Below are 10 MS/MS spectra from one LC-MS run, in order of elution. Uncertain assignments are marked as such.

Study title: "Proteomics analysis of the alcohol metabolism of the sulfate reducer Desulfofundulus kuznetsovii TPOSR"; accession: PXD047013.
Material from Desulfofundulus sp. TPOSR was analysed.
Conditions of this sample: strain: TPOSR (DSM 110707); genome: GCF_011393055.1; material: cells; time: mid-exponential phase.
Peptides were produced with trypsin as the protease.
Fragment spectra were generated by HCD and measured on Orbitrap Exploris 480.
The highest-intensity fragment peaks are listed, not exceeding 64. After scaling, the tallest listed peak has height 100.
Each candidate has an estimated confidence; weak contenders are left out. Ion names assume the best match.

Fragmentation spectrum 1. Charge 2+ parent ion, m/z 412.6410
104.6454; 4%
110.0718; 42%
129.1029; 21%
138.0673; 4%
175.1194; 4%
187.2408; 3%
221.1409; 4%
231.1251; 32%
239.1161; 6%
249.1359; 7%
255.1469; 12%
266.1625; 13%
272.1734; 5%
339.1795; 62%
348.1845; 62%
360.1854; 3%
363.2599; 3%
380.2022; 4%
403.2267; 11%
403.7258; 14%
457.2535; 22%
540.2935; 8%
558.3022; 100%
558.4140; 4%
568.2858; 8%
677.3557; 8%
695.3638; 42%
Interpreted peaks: no assignments
Peptide matches: not identified

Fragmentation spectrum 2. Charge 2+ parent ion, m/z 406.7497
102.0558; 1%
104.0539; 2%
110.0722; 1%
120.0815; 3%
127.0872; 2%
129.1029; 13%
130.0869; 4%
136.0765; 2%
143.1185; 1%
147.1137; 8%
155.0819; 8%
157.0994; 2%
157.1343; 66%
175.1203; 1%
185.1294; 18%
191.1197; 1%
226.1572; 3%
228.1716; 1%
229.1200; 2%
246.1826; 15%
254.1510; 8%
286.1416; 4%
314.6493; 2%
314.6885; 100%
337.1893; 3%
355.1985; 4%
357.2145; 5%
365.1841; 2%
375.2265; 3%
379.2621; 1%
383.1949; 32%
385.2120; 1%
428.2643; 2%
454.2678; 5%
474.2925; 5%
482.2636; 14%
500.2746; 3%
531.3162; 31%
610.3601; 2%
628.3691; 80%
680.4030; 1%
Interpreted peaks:
ion	m/z
y1	147.11
y2	246.18
y3	375.23
y4	474.29
y5	531.32
y6	628.37
y6^2+	314.69
b2	185.13
y1-H2O	129.10
y1-NH3	130.09
y2-H2O	228.17
y3-H2O	357.21
y6-H2O	610.36
a2	157.13
internal PG-CO	127.09
internal PG	155.08
internal GV	157.10
internal VE	229.12
internal PGV	254.15
internal GVE	286.14
internal PGVE	383.19
internal GVEV	385.21
internal PGVEV	482.26
E immonium	102.06
Peptide matches:
#1 ALPGVEVK, probability 95%

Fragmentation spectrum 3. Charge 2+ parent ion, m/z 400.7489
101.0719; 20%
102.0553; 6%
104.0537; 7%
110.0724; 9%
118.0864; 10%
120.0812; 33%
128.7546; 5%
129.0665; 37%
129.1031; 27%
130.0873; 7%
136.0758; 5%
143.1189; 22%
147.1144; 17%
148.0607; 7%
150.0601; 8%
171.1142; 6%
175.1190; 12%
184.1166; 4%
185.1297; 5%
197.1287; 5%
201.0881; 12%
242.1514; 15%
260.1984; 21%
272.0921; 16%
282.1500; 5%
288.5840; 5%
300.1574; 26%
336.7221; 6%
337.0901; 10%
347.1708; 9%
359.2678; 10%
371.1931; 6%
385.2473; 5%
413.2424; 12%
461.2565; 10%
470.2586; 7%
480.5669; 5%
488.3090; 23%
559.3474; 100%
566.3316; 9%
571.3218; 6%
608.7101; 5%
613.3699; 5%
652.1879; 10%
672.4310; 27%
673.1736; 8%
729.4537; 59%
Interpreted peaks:
ion	m/z
y1	147.11
y2	260.20
y3	359.27
y4	488.31
y5	559.35
y6	672.43
y6^2+	336.72
y7	729.45
b2	129.07
b3	242.15
y1-H2O	129.10
y1-NH3	130.09
a2	101.07
internal GL-CO	143.12
internal GL	171.11
internal LA	185.13
internal AE	201.09
internal AEV	300.16
internal GLAE	371.19
internal LAEV	413.24
E immonium	102.06
Peptide matches:
#1 AGLAEVIK, probability 99%

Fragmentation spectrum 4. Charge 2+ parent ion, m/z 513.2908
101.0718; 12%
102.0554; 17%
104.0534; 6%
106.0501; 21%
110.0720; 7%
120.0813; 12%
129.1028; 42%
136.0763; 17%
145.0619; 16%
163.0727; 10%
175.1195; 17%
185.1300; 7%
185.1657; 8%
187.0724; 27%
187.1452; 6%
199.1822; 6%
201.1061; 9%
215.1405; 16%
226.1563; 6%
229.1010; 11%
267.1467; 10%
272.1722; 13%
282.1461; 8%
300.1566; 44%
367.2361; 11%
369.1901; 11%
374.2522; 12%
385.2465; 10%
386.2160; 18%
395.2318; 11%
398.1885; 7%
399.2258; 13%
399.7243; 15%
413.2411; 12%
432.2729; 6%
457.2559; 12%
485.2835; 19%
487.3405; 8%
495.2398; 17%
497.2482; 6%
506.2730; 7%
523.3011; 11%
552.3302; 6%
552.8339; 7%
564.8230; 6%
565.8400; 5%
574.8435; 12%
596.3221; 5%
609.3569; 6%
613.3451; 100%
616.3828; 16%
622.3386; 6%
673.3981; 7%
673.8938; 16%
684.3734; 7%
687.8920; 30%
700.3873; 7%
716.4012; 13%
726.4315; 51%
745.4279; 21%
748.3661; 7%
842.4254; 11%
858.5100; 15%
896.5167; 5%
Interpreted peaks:
ion	m/z
y1	175.12
y3	386.22
y4	457.26
y6	613.35
y7	726.43
b2	187.07
b3	300.16
b4	413.24
y3-NH3	369.19
y5-NH3	497.25
y6-NH3	596.32
b3-H2O	282.15
b4-H2O	395.23
a1	102.06
a4	385.25
Peptide matches:
#1 EGLLVGAPNR, probability 90%

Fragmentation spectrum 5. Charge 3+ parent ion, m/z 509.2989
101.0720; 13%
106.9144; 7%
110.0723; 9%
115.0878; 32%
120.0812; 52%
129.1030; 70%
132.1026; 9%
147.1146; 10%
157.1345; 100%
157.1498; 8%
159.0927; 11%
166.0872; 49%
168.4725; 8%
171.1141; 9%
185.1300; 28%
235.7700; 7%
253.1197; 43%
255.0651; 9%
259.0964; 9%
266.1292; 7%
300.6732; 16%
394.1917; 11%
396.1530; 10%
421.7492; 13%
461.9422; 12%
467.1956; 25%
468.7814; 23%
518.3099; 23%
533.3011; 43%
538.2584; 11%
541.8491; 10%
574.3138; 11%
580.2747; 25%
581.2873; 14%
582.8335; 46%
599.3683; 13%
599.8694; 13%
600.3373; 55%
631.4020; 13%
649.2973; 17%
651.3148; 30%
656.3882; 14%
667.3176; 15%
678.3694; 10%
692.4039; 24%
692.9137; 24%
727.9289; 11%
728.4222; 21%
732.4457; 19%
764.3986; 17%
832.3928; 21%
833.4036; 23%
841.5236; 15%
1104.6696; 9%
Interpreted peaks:
ion	m/z
y1	147.11
y5	600.34
y5^2+	300.67
y6	728.42
y7	841.52
y9^2+	541.85
y10^2+	599.37
y11^2+	692.40
y11^3+	461.94
y12^2+	727.93
y1-H2O	129.10
a2	115.09
Q immonium	101.07
W immonium	159.09
y10^2+ 13C	599.87
Peptide matches:
#1 AAWDKILKPIQDK, probability 98%

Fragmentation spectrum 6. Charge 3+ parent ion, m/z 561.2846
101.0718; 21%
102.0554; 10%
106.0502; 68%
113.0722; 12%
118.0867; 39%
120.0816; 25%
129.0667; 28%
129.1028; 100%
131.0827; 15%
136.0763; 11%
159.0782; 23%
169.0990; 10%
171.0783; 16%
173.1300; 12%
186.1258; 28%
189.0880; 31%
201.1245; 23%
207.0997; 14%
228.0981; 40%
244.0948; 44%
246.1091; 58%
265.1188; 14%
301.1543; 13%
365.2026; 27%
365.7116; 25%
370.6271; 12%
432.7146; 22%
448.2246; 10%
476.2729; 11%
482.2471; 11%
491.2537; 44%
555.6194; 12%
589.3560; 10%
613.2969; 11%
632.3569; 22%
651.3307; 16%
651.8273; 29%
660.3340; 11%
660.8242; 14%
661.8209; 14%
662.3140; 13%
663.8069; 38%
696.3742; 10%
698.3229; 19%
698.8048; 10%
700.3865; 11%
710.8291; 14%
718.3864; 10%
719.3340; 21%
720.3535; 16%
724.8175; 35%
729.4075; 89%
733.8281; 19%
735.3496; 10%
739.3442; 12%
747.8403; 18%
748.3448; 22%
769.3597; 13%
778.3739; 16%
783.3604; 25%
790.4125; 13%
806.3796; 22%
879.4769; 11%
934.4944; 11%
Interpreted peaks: no assignments
Peptide matches: unidentified

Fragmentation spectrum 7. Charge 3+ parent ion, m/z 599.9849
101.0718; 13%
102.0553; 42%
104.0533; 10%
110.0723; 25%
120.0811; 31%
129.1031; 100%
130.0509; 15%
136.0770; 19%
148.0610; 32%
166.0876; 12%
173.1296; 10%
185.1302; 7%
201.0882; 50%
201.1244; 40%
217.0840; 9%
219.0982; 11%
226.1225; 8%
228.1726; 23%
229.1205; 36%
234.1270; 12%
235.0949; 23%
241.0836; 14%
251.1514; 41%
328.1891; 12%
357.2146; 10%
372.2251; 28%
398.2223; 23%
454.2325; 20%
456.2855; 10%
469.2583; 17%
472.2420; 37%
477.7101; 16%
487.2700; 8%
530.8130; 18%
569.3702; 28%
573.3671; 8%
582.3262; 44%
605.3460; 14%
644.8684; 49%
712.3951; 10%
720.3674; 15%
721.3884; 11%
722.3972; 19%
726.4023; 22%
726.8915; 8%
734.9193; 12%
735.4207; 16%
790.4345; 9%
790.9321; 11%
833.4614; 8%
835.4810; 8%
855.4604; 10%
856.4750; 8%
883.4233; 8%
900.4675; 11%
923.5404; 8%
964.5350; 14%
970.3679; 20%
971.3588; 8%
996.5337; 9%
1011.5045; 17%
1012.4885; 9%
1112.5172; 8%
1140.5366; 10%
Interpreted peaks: no assignments
Peptide matches: not identified

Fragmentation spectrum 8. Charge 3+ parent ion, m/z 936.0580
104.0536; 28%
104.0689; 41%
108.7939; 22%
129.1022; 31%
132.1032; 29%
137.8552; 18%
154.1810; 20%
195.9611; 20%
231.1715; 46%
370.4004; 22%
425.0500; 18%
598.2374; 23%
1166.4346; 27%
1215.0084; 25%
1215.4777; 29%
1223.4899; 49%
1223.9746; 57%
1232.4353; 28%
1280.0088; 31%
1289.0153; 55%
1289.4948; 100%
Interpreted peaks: no assignments
Peptide matches: not identified

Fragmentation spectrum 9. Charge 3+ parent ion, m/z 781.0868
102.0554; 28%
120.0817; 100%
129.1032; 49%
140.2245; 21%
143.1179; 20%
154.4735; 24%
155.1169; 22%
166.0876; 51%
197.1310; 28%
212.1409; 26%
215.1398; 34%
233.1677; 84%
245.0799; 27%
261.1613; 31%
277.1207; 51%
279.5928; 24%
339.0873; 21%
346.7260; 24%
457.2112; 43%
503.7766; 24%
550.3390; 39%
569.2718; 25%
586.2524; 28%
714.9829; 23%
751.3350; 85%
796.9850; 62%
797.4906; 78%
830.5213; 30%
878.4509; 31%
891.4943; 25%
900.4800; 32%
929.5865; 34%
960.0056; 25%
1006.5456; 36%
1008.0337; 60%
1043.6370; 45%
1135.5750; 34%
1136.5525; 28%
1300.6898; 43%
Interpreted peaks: no assignments
Peptide matches: no reliable match

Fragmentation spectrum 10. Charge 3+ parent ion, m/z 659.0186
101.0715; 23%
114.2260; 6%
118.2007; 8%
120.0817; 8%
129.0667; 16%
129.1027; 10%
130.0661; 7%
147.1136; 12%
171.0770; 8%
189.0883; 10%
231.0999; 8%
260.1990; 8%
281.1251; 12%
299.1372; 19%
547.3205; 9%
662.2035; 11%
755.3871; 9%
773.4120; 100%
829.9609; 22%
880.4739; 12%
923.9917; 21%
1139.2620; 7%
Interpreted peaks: no assignments
Peptide matches: none found